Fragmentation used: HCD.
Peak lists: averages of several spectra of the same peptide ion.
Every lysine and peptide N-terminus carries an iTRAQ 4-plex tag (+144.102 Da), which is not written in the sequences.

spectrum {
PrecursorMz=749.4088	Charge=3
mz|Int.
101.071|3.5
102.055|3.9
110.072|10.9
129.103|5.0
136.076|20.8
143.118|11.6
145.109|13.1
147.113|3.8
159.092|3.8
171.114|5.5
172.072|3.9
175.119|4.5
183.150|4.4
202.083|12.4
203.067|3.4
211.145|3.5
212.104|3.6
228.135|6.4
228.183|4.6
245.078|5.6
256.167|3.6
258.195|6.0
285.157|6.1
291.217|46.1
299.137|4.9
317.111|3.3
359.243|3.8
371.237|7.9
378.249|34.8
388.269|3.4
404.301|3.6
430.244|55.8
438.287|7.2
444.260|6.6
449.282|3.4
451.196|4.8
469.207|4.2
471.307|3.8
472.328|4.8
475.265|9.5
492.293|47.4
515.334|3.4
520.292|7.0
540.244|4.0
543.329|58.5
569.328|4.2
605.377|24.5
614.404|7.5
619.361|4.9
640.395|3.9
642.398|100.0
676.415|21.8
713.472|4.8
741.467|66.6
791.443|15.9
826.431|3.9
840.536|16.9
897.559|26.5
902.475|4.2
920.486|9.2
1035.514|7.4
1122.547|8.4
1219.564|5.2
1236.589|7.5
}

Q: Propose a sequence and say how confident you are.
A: LGDIVVVGINSDEDALNSK 99%

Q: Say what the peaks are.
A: 102.06 = imm(E); 143.12 = int(GI-CO); 145.11 = tag ion; 171.11 = int(GI); 202.08 = int(NS); 203.07 = int(SD); 228.14 = int(IN); 245.08 = int(DE); 256.17 = int(VVG); 258.20 = b1; 285.16 = int(GIN); 291.22 = y1; 317.11 = int(NSD); 378.25 = y2; 430.24 = b3; 475.27 = y3-NH3; 492.29 = y3; 515.33 = a4; 543.33 = b4; 605.38 = y4; 614.40 = a5; 642.40 = b5; 676.42 = y5; 713.47 = a6; 741.47 = b6; 791.44 = y6; 840.54 = b7; 897.56 = b8; 902.48 = y7-H2O; 920.49 = y7; 1035.51 = y8; 1122.55 = y9; 1219.56 = y10-NH3; 1236.59 = y10

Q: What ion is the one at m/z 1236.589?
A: That peak, m/z 1236.589, is y10: the last 10 residues (NSDEDALNSK), charge 1+.

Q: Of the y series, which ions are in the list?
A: y1, y2, y3, y4, y5, y6, y7, y8, y9 and y10.